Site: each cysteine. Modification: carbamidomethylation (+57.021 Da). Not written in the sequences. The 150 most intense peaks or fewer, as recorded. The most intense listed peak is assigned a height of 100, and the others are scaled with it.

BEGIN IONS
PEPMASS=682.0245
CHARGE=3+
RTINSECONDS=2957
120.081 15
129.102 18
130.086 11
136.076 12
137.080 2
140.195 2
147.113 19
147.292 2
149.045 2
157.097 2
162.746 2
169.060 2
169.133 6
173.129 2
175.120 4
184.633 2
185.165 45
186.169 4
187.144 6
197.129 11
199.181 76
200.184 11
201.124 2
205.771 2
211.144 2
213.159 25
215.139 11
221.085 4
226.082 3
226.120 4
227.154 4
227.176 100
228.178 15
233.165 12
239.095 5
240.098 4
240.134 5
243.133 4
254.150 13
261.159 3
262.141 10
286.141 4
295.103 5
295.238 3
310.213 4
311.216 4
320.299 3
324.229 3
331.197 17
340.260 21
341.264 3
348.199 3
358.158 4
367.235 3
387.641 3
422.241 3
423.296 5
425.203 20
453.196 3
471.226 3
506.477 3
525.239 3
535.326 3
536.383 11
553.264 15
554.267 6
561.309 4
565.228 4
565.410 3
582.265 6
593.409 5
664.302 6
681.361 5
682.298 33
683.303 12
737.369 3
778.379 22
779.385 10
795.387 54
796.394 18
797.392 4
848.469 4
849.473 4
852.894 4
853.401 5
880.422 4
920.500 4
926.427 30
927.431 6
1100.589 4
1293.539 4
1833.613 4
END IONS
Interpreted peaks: 147.113 y1, 262.141 y2, 425.203 y3, 553.264 y4, 795.387 y6, 926.427 y7, 227.176 b2, 340.260 b3, 536.383 b5, 593.409 b6, 129.102 y1-H2O, 130.086 y1-NH3, 664.302 y5-H2O, 199.181 a2, 565.410 a6, 157.097 internal VG, 169.133 internal PV-CO, 197.129 internal PV, 211.144 internal LP, 215.139 internal LE-CO, 226.120 internal GPA, 243.133 internal LE, 254.150 internal PVG, 310.213 internal LPV, 324.229 internal ILP, 367.235 internal LPVG, 422.241 internal PVGPA, 423.296 internal ILPV, 525.239 internal PAGGNQ, 136.076 immonium Y, 137.080 immonium Y isotope, 200.184 a2 isotope, 228.178 b2 isotope, 341.264 b3 isotope, 554.267 y4 isotope, 796.394 y6 isotope, 797.392 y6 2nd isotope, 927.431 y7 isotope
ID: LILPVGPAGGNQMLEQYDK via the M+1 peak 0.90
Modified residues: none | Calculated monoisotopic mass: 2042.0507 Da | Species: Homo sapiens | Observed mass: 2043.052 Da (M+1 peak) | Order taken from the database: P4-V5, P7-Q12, L14-E15

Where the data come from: organism=Homo sapiens. The digesting enzyme was trypsin. Precursors were fragmented using HCD.